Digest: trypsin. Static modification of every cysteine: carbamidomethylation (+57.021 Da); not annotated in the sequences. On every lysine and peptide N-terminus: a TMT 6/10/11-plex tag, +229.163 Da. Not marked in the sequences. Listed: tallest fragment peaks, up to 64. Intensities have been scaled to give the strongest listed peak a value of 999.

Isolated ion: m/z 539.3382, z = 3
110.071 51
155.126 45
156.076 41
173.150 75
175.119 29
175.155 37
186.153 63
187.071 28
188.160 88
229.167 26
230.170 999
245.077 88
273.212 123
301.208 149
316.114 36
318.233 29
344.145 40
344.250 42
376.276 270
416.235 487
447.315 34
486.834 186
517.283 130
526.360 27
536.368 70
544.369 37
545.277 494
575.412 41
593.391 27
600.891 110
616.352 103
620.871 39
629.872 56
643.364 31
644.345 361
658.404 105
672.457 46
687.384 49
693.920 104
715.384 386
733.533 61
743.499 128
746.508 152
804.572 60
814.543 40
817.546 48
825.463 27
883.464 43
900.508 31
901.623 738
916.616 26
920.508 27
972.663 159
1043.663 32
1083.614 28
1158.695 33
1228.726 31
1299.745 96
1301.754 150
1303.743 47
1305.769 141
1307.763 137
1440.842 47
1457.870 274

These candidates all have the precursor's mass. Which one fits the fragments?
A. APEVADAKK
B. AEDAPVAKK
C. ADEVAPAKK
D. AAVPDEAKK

ADEVAPAKK (C).

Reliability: near certain
Assigned peaks:
230.170	tag ion
901.623	y4
545.277	b3
416.235	b2
715.384	b5
644.345	b4
376.276	y1
486.834	y5(2+)
972.663	y5
301.208	b1
517.283	a3
273.212	a1
600.891	y7(2+)
658.404	y8(2+)
616.352	a4
245.077	internal DE
536.368	y6(2+)
733.533	y2
804.572	y3
687.384	a5
344.145	internal DEV
620.871	b8(2+)
526.360	internal PAK